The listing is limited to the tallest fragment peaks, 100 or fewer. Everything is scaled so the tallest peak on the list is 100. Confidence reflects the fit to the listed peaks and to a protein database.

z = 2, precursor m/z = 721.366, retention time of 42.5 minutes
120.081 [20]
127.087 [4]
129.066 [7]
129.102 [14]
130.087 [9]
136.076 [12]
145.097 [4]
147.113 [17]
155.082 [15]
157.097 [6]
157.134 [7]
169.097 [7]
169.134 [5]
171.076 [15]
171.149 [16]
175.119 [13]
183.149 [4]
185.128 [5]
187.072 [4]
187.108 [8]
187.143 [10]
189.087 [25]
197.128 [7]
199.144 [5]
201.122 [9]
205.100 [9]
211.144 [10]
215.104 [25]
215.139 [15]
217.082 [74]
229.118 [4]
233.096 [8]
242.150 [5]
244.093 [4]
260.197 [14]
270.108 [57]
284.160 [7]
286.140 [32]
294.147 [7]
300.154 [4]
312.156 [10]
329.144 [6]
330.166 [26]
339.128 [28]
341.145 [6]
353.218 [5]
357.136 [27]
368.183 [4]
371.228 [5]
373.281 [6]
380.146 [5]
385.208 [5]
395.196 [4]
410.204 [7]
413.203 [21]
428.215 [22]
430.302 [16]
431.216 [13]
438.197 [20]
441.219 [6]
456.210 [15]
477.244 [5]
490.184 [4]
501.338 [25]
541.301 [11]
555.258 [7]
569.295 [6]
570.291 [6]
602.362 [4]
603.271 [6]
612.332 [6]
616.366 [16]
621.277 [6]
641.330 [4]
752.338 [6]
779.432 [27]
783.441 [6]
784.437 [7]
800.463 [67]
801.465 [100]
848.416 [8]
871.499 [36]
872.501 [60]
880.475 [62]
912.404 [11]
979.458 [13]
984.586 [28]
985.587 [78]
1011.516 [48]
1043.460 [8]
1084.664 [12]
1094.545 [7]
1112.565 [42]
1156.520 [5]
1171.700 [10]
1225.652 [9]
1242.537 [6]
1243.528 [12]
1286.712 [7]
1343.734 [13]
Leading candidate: TDLTMTYDAGLLK, high, 99%
Calculated mass: 1440.7170 Da
Matched intensity: 32%
Bond coverage: 11 of 12
Observed mass: 1440.717 Da
Order taken from the database: T1-D2
Assigned peaks: b2+ (217.082), y8+ (880.475), y9+ (1011.516), y10+ (1112.565), y7+ (779.432), b3+ (330.166), y5+ (501.338), a2+ (189.087), b4-H2O+ (413.203), y1+ (147.113), y6+ (616.366), y4+ (430.302), y2+ (260.197), y1-H2O+ (129.102), b4+ (431.216), immonium Y (136.076), b3-H2O+ (312.156), y1-NH3+ (130.087), y11+ (1225.652), y10-H2O+ (1094.545), y3+ (373.281), internal AGL (242.150), internal TYD (380.146), internal DAG (244.093)

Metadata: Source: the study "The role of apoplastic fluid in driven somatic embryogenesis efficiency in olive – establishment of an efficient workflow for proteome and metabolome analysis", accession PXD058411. The sample under study is from Olea europaea subsp. europaea. Experimental condition: strain: cultivar Galega vulgar, embryogenic line; material: conditioned culture medium (secretome). Enzymatic digestion was performed using trypsin. MS used: Orbitrap Exploris 240.